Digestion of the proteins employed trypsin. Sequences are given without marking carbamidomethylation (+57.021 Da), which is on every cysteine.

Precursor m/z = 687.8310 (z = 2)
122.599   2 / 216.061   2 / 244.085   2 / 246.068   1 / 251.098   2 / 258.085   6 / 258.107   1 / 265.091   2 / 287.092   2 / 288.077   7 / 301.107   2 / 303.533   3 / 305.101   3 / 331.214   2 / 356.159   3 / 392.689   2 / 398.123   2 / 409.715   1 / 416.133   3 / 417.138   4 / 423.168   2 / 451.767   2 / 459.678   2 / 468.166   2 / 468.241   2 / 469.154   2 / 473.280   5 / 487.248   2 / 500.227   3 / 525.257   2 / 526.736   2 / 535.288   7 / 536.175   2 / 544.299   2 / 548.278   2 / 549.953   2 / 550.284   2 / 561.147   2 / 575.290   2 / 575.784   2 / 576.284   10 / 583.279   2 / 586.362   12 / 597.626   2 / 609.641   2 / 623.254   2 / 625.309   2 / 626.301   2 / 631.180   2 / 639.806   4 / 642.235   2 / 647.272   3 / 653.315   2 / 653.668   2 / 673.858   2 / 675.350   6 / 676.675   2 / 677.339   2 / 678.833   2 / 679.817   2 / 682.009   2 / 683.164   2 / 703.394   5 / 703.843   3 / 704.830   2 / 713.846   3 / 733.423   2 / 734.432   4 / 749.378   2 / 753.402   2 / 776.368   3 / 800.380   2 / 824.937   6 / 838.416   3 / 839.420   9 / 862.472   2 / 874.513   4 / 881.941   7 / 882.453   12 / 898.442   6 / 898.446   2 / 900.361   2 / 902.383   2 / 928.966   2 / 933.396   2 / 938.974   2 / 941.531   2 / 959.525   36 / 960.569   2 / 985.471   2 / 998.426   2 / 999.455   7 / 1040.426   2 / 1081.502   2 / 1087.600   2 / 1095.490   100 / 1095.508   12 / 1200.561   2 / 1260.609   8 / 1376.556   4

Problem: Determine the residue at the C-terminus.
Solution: It is arginine (R).

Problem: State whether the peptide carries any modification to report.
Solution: Negative.

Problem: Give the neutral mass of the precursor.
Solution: 1373.647 Da, i.e. (m/z − 1.00728) × 2.

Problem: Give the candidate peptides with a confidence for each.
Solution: DGDQPEFLQAVR
Confidence: almost certain

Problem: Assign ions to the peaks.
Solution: 288.077 b3 | 398.123 b4-H2O | 416.133 b4 | 473.280 y4 | 535.288 y9-H2O²⁺ | 544.299 y9²⁺ | 586.362 y5 | 642.235 b6 | 678.833 p-H2O²⁺ | 733.423 y6 | 862.472 y7 | 902.383 b8 | 941.531 y8-H2O | 959.525 y8 | 1087.600 y9 | 1200.561 b11
Probably co-isolated: DYPCYVTGWGR, charge 2, m/z 687.29; its peaks: 536.175 b4 | 576.284 y5 | 675.350 y6 | 838.416 y7 | 1095.490 y9